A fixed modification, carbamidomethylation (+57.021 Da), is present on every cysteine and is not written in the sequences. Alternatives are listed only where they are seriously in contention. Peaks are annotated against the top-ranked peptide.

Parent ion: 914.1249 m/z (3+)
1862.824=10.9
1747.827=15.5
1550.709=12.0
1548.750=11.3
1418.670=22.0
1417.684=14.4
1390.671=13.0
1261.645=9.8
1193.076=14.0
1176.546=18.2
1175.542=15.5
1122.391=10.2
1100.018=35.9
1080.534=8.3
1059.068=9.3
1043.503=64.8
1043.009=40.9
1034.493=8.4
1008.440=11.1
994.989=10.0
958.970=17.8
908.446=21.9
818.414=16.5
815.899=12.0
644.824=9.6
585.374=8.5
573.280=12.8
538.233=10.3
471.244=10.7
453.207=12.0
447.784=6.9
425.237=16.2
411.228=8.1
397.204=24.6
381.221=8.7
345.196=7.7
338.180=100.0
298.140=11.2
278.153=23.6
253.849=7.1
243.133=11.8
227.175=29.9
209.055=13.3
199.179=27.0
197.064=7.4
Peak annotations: [(338.180, "y2+"), (453.207, "y3+"), (815.899, "y14++"), (908.446, "y16++"), (958.970, "y17++"), (1043.009, "y19++"), (1100.018, "y20++"), (1193.076, "y22++"), (227.175, "b2+"), (1034.493, "y19-NH3++"), (425.237, "b4-H2O+"), (199.179, "a2+"), (243.133, "int. IE"), (1043.503, "y19++ isotope")]
Ranking:
#1 LIESVNPATGQPIAAVRPCTPDDYR, probability 0.90
Elemental formula: C118H190N34O39S | Calculated monoisotopic mass: 2739.3650 Da | Error: -4.4 ppm | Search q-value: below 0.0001 | Protein match: aldehyde dehydrogenase (NAD(+)) (NITMOv2_4411, A0A0K2GIL8) | Location: 34-58 | Taxon: Nitrospira moscoviensis | Observed mass: 2739.353 Da | Residues whose order the peaks leave open: S4-V5, P7-A8, G10-Q11, P12-D22, Y24-R25

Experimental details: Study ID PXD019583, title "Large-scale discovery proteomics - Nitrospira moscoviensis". Source species: Nitrospira moscoviensis. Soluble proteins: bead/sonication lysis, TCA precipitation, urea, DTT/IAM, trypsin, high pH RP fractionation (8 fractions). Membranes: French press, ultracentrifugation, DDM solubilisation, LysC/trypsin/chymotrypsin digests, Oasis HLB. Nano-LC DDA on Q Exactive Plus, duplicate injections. Experimental condition: run type: fraction series; strain: M-1; genome: NZ_CP011801.1; material: cells; medium: NOB mineral salts medium with nitrite; setting: membrane bioreactor, steady state; extract: soluble protein fraction, high pH reversed-phase fractionated; fraction: high pH fraction 6. Protein digestion was performed with trypsin.